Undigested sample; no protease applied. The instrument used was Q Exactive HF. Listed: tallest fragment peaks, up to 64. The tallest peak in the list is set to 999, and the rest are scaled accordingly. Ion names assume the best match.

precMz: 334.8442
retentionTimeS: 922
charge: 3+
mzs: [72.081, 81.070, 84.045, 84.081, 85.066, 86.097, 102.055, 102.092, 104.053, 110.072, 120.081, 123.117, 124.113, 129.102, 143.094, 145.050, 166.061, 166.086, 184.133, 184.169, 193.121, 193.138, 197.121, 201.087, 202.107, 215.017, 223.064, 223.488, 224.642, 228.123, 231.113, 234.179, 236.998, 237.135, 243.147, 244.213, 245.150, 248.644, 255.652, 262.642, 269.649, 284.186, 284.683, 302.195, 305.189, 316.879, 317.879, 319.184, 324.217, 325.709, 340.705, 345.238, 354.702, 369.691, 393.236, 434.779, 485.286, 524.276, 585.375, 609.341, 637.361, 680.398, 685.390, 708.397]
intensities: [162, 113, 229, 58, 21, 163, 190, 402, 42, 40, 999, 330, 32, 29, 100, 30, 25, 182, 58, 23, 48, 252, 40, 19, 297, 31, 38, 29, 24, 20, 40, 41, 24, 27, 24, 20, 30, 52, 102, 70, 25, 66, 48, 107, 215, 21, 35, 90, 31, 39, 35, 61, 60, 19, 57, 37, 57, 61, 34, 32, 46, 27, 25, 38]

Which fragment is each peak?
y1 +F	166.086
b2 +VH	237.135
b3 +R	393.236
b3 2+	197.121
b4 +M	524.276
b4 2+	262.642
b5 +I	637.361
b5 2+	319.184
b6 +A	708.397
b6 2+	354.702
immonium V	72.081
immonium E-H2O	84.045
immonium L/I	86.097
immonium E	102.055
immonium M	104.053
immonium H	110.072
immonium F	120.081

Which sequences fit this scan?
#1 VHRMIAEF - 0.99

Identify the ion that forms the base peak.
The ion observed at m/z 120.081 is immonium F. It represents the immonium ion of phenylalanine.

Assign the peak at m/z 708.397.
The ion b6 accounts for m/z 708.397: the first 6 residues (VHRMIA), charge 1+.

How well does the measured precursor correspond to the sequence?
Theory gives m/z 334.8445; the error is then -0.9 ppm.